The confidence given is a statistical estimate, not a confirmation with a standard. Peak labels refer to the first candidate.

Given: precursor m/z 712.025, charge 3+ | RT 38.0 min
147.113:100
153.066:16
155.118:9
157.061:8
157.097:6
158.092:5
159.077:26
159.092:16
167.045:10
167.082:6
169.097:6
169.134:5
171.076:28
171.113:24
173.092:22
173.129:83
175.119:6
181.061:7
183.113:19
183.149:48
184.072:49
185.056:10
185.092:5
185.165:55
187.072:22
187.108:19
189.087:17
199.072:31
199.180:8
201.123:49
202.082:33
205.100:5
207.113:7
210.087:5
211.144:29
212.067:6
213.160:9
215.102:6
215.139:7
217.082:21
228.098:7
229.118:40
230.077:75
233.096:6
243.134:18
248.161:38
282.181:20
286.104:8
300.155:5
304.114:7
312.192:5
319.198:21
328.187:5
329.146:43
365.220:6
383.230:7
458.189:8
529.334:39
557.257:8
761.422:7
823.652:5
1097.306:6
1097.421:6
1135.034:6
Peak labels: 147.113 -> y(1), 248.161 -> y(2), 319.198 -> y(3), 529.334 -> y(5), 761.422 -> y(7), 230.077 -> b(2), 329.146 -> b(3), 458.189 -> b(4), 557.257 -> b(5), 212.067 -> b(2)-H2O, 202.082 -> a(2), 282.181 -> int(PLA), 286.104 -> int(SES-H2O), 304.114 -> int(SES), 312.192 -> int(TPL), 328.187 -> int(VEV), 383.230 -> int(TPLA)
Suggested sequence: NDVEVIGTSESLEMTPLATK (very likely, 90%)
PTMs: none
Elemental formula: C90H152N22O35S
Monoisotopic mass: 2133.0511 Da

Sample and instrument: Experimental condition: organism: Vibrio anguillarum. Enzymatic digestion was performed using trypsin. MS2 spectra: HCD, acquired on Q Exactive.